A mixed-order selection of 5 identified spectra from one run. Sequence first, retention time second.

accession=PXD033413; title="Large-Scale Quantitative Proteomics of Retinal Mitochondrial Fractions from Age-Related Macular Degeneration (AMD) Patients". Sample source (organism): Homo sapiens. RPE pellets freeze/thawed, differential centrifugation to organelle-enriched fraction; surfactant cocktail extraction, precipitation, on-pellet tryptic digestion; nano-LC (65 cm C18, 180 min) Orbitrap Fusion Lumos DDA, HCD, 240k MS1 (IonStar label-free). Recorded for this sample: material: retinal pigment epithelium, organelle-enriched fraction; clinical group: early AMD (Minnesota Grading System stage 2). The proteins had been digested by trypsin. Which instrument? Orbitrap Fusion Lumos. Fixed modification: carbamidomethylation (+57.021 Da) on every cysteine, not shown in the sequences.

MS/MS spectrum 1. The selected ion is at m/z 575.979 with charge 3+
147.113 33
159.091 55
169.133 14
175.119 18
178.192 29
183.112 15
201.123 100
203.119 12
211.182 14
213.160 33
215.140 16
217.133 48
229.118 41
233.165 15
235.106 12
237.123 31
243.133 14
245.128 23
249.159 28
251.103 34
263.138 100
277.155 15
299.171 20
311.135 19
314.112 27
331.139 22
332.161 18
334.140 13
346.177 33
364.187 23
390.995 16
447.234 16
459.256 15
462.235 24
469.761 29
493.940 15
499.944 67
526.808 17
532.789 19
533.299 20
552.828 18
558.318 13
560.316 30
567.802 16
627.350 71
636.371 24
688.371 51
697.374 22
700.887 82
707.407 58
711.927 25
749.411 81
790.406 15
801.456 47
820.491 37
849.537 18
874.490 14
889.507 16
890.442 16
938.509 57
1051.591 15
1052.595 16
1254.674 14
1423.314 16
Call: VEPFTTLHIQLQSGR - confident, 99%
Peak assignments: y1 = 175.119; y4 = 447.234; y5 = 560.316; y6 = 688.371; y7 = 801.456; y8 = 938.509; y8++ = 469.761; y9 = 1051.591; y11++ = 627.350; y12++ = 700.887; y13++ = 749.411; y13+++ = 499.944; b2 = 229.118; a2 = 201.123; int(PFT) = 346.177; y9 iso1 = 1052.595
RT (min): 84.2

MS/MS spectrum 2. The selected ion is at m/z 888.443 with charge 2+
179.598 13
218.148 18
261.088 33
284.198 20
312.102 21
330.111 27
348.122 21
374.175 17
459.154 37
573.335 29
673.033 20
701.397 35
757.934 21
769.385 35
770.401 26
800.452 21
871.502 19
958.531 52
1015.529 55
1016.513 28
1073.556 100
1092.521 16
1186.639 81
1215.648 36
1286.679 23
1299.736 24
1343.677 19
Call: ESMELLDSAVQNLQAK - confident, 99%
Peak assignments: y2 = 218.148; y5 = 573.335; y6 = 701.397; y7 = 800.452; y8 = 871.502; y9 = 958.531; y10 = 1073.556; y11 = 1186.639; y12 = 1299.736; b3 = 348.122; b3-H2O = 330.111; b4-H2O = 459.154; int(ME) = 261.088; int(MEL) = 374.175
RT (min): 105.4

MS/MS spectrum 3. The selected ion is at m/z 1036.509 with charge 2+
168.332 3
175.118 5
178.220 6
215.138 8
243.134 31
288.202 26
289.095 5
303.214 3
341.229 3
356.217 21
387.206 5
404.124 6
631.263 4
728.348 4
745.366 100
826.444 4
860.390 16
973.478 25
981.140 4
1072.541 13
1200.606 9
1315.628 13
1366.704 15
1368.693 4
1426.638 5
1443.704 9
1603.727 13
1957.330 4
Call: IELLCQDQVLDPNMDLR - confident, 99%
Peak assignments: y1 = 175.118; y2 = 288.202; y6 = 745.366; y7 = 860.390; y8 = 973.478; y9 = 1072.541; y10 = 1200.606; y11 = 1315.628; y12 = 1443.704; y13 = 1603.727; b2 = 243.134; b3 = 356.217; y6-NH3 = 728.348; a2 = 215.138; int(CQ) = 289.095; int(LLC) = 387.206; int(CQD) = 404.124
RT (min): 116.8

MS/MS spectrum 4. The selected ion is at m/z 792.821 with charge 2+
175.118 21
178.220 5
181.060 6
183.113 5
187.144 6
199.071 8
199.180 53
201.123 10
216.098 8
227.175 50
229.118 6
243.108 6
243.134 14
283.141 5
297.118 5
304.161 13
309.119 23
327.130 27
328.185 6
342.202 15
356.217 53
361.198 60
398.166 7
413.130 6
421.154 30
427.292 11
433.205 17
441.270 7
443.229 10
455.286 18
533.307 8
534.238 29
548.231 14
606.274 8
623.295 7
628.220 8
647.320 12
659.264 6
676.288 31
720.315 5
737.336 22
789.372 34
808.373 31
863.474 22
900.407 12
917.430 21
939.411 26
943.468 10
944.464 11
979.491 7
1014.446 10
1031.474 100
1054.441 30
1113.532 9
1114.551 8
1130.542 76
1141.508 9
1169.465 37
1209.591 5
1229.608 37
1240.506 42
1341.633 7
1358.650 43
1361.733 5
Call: ESQADDMANFDWR - confident, 99%
Peak assignments: y1 = 175.118; y2 = 361.198; y4 = 623.295; y5 = 737.336; y6 = 808.373; y7 = 939.411; y8 = 1054.441; y9 = 1169.465; y10 = 1240.506; y5-NH3 = 720.315; b2-H2O = 199.071; b3-H2O = 327.130; b4-H2O = 398.166; b6-H2O = 628.220
Looks chimeric with: ILEVVNQIQDEER, 2+, precursor 792.91. Ions: b2 = 227.175; y2 = 304.161; b3 = 356.217; y3 = 433.205; b4 = 455.286; y4 = 548.231; y5 = 676.288; y6 = 789.372; y7 = 917.430; y8 = 1031.474; y9 = 1130.542; y10 = 1229.608; y11 = 1358.650
RT (min): 74.9

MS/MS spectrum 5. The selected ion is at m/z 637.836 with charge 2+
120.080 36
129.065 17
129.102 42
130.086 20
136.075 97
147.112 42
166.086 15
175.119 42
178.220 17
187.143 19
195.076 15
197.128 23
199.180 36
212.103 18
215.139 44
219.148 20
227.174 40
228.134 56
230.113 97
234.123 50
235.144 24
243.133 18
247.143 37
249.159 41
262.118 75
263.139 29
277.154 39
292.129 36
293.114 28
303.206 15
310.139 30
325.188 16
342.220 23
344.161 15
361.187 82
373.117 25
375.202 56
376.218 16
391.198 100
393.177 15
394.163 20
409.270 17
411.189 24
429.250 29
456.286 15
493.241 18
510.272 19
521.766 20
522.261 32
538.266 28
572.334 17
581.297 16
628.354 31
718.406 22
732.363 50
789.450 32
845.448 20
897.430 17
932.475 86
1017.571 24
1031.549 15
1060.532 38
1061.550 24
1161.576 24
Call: ITQSLCFIHR - confident, 99%
Peak assignments: y1 = 175.119; y4 = 572.334; y5 = 732.363; y6 = 845.448; y7 = 932.475; y8 = 1060.532; y9 = 1161.576; y9++ = 581.297; b2 = 215.139; y8-H2O++ = 521.766; y8-NH3++ = 522.261; b2-H2O = 197.128; b3-H2O = 325.188; a2 = 187.143; imm F = 120.080
RT (min): 49.4